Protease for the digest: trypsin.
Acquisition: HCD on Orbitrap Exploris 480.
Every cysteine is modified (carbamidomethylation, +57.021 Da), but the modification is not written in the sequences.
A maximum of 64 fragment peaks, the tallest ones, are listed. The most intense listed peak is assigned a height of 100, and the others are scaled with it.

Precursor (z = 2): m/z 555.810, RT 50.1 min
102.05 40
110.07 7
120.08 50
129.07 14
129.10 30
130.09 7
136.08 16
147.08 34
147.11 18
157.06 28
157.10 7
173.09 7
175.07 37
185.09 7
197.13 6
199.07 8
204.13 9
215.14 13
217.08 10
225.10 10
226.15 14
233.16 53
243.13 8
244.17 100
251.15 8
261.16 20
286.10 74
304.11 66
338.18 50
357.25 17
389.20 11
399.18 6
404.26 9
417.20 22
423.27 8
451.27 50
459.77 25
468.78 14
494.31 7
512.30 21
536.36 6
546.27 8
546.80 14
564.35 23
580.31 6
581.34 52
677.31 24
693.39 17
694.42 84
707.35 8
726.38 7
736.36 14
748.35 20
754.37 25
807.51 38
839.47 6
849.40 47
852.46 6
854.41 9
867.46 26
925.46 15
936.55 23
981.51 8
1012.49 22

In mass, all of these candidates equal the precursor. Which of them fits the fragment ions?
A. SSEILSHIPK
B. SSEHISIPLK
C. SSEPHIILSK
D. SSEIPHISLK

A. b and y ions matched: 15 for A, 10 for B, 8 for C and 10 for D.

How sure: 0.99
Marked peaks: y1 +K at 147.11 | y2 +P at 244.17 | y3 +I at 357.25 | y5 +SH at 581.34 | y6 +L at 694.42 | y7 +I at 807.51 | y7++ at 404.26 | y8 +E at 936.55 | y8++ at 468.78 | y9++ +S at 512.30 | b2 +SS at 175.07 | b3 +E at 304.11 | b4 +I at 417.20 | b7 +LSH at 754.37 | b8 +I at 867.46 | y1-H2O at 129.10 | y1-NH3 at 130.09 | y2-H2O at 226.15 | y8-H2O++ at 459.77 | b2-H2O at 157.06 | b3-H2O at 286.10 | b4-H2O at 399.18 | b7-H2O at 736.36 | a2 at 147.08 | a4 at 389.20 | a7 at 726.38 | prec-H2O++ at 546.80 | SE-H2O internal at 199.07 | EI-CO internal at 215.14 | SE internal at 217.08 | SH internal at 225.10 | EI internal at 243.13 | HI internal at 251.15 | LSH internal at 338.18 | ILSH internal at 451.27 | E immonium at 102.05 | H immonium at 110.07